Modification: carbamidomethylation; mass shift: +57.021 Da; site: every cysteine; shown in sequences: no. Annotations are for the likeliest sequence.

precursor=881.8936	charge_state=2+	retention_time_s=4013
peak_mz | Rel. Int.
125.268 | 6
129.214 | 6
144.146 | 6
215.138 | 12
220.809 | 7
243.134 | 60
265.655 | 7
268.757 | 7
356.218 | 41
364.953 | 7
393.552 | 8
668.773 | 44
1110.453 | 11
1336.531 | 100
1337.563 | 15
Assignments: 1336.531 [y11], 668.773 [y11²⁺], 243.134 [b2 +IE], 356.218 [b3 +L], 215.138 [a2]
Call: IELAPETDEDVESCR
Confidence: probable, 90%
Elemental formula: C71H115N19O31S; Calculated mass: 1761.7727 Da; Precursor mass error: -0.0 ppm; Matched intensity: 76%; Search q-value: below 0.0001; Taxon: Bacillus subtilis

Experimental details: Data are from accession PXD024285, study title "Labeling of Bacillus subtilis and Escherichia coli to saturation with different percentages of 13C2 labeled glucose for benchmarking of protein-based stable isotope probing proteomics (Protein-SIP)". Species listed for the study: Escherichia coli and Bacillus subtilis subsp. subtilis 6051-HGW. Sample conditions: strain: ATCC 6051; material: cells; medium: Bacillus minimal medium with glucose; treatment: glucose-2-13C labeling; dose: 0% 13C2 glucose (natural abundance). Digestion was done with trypsin. Tandem mass spectra were obtained on Q Exactive Plus by means of HCD fragmentation.